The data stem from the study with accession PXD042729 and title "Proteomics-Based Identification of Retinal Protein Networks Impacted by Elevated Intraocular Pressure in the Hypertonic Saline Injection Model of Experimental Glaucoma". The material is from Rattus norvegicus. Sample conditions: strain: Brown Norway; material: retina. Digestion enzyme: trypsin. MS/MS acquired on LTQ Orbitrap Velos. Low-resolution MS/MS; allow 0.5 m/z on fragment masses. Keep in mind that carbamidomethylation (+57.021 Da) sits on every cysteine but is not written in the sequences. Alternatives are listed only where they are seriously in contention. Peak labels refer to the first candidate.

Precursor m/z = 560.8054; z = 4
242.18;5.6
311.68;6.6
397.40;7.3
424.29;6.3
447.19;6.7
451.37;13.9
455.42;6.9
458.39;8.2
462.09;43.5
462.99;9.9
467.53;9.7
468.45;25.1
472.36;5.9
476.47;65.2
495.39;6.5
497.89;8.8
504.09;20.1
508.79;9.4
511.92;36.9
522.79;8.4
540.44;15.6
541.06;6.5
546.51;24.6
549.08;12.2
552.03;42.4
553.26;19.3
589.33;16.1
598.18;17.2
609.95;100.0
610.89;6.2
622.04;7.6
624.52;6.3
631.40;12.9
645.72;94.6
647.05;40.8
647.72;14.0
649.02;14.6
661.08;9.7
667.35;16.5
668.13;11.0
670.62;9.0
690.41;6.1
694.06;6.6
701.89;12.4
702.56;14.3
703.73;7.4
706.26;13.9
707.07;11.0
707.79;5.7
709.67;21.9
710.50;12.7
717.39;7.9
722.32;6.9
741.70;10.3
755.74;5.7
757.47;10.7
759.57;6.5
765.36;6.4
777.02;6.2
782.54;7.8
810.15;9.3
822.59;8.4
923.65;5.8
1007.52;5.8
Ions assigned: y11++ = 609.95 | y12++ = 645.72 | b8++ = 476.47 | b9++ = 511.92 | y13+++ = 468.45 | b10-H2O++ = 546.51 | y18+++ = 667.35 | y5 = 589.33 | b6-H2O or b13++ = 706.26 | y13++ = 701.89 | b14+++ = 508.79 | y9++ = 522.79 | y6 = 717.39 | y8++ = 472.36 | b2 = 242.18
Possible peptides: {"IKHEDTNLASSTIIKEGIDR": "99%"}
PTMs: none
Precursor mass error: +5.2 ppm
Intensity explained: 43%
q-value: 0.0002
Measured neutral mass: 2239.192 Da